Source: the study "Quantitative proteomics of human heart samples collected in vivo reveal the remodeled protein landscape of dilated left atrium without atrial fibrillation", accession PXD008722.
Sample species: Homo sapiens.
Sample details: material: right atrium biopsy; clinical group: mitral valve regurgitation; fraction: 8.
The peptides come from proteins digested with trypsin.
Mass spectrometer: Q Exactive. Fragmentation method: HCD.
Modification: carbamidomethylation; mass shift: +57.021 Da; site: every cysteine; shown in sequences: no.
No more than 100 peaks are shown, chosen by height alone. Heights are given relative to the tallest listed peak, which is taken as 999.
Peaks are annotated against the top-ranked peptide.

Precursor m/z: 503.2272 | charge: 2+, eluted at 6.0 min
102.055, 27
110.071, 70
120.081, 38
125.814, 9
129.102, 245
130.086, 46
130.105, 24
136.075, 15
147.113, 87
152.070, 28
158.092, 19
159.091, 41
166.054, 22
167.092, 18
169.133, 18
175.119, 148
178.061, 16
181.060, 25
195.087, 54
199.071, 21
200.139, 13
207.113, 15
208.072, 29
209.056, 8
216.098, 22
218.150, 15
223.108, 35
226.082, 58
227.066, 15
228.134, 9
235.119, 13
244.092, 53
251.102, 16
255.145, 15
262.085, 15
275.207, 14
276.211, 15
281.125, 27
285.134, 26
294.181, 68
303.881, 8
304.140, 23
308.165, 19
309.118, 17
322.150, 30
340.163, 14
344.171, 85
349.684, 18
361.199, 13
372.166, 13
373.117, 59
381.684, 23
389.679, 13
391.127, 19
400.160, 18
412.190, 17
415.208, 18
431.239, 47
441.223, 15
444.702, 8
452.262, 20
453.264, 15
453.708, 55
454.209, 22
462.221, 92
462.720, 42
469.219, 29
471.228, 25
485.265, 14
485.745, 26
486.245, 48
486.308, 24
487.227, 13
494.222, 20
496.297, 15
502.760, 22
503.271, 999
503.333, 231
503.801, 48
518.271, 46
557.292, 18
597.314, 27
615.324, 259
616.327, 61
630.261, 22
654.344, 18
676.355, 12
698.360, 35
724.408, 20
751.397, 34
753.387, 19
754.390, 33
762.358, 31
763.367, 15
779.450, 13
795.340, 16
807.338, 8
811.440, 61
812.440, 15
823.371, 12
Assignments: a1 at 102.055, immonium H at 110.071, immonium F at 120.081, y1-H2O at 129.102, y1-NH3 at 130.086, y1-H2O isotope at 130.105, y1 at 147.113, a2 at 216.098, b2-H2O at 226.082, b2-NH3 at 227.066, b2 at 244.092, y2 at 294.181, internal PSH-H2O at 304.140, y5^2+ at 308.165, internal PSH at 322.150, y6-CH4SO^2+ at 349.684, internal SHF at 372.166, b3-H2O at 373.117, y6^2+ at 381.684, b3 at 391.127, y3 at 431.239, internal PSHF at 469.219, precursor-CH4SO^2+ at 471.228, precursor-H2O^2+ at 494.222, y4 at 518.271, y5-H2O at 597.314, y5 at 615.324, y5 isotope at 616.327, y6-CH4SO at 698.360, y6 at 762.358, y6 isotope at 763.367, b7-CH4SO at 795.340
Hits:
* ENM(ox)PSHFK [99%]
Mods: oxidation on M3
Precursor error: +1.3 ppm
Bonds covered: 6 of 7
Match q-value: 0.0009
Protein's organism: Homo sapiens
Precursor neutral mass: 1004.440 Da